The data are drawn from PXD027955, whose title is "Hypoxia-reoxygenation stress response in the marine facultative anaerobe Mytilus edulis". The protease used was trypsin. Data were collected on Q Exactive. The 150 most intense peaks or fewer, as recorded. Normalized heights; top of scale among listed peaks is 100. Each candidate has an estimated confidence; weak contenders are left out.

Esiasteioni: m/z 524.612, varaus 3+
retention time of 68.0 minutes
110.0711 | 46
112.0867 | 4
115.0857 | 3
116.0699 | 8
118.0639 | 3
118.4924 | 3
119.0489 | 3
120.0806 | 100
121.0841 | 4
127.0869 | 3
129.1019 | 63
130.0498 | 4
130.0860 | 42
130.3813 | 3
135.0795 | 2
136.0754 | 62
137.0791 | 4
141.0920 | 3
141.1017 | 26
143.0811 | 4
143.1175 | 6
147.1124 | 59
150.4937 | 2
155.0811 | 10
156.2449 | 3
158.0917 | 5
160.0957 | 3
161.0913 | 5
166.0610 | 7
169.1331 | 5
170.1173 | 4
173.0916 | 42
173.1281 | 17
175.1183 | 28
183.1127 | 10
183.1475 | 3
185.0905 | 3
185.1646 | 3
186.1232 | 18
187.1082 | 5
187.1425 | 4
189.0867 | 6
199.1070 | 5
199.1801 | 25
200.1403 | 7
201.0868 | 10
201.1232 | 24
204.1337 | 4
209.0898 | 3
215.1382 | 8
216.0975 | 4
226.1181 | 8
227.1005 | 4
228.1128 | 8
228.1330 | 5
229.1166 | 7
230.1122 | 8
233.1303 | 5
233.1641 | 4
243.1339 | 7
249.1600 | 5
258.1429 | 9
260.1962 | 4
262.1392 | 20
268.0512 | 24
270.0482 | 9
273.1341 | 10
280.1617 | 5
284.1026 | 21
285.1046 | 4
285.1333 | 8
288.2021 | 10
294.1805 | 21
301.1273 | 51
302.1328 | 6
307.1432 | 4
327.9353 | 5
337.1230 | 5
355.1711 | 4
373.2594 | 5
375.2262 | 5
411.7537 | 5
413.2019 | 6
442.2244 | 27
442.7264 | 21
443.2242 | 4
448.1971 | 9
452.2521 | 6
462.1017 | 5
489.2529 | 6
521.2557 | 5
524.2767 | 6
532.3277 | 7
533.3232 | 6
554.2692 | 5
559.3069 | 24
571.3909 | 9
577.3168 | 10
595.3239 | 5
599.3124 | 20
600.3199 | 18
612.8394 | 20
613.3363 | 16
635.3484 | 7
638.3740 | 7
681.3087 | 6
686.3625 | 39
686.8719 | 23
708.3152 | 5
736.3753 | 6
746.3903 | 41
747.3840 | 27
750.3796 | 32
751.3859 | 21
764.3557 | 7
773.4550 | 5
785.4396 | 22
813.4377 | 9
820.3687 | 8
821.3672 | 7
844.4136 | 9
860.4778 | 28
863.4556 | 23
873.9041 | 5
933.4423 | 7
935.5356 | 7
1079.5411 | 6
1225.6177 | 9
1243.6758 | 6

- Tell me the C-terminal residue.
  The residue is lysine (K).

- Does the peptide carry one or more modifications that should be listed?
  Modifications to report: none.

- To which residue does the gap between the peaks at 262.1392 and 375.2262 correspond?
  Measured gap 113.0870 versus residue mass 113.0841: a match to leucine or isoleucine (L/I).

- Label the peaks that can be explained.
  147.1124 = y1+; 262.1392 = y2+; 375.2262 = y3+; 559.3069 = y5+; 280.1617 = y5++; 577.3168 = y10++; 612.8394 = y11++; 686.3625 = y12++; 201.0868 = b2+; 599.3124 = b11++; 129.1019 = y1-H2O+; 130.0860 = y1-NH3+; 173.0916 = a2+; 413.2019 = int(PSLD); 489.2529 = int(FANR); 112.0867 = immonium R-NH3; 120.0806 = immonium F; 121.0841 = immonium F isotope; 613.3363 = y11++ isotope

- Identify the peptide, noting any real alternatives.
  AEFANRPNLPSLDK (0.99)